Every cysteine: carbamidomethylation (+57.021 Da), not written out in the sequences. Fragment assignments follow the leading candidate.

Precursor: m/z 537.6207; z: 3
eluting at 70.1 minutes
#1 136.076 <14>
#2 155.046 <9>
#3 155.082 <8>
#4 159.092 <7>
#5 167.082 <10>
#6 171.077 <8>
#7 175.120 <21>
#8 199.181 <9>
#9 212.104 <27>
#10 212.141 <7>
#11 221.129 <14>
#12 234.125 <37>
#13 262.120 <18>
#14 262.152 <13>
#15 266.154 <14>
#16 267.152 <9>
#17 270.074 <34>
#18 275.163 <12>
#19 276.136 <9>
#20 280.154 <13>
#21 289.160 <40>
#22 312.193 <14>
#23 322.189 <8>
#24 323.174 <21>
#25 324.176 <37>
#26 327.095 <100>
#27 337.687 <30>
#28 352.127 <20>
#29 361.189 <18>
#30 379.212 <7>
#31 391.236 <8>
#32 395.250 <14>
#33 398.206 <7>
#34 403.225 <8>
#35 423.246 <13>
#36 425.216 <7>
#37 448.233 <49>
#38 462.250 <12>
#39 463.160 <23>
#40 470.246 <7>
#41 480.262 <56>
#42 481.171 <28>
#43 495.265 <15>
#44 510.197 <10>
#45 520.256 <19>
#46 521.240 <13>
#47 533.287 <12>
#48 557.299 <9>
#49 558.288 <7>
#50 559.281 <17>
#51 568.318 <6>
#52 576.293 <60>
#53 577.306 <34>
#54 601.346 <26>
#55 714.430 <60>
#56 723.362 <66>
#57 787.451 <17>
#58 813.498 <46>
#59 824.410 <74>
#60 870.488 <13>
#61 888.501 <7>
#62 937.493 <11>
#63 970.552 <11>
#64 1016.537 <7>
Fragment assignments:
* 136.076 = imm(Y)
* 175.120 = y1
* 280.154 = b5-H2O++
* 289.160 = b5++
* 312.193 = internal-TPL
* 337.687 = b6++
* 559.281 = b11++
* 577.306 = b5
* 787.451 = b7
* 824.410 = y7
* 937.493 = y8
* 1016.537 = y9-H2O
Proposed peptide: QHTPLPLGSADYRR (confidence 0.70)
Measured neutral mass: 1609.840 Da

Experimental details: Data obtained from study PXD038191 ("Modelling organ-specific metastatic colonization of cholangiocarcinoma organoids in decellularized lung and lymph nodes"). The origin of the sample is Homo sapiens. Conditions of this sample: material: decellularized lung tissue. Proteins were subjected to digestion with trypsin. Spectra were acquired by HCD fragmentation; the instrument was Orbitrap Fusion Lumos.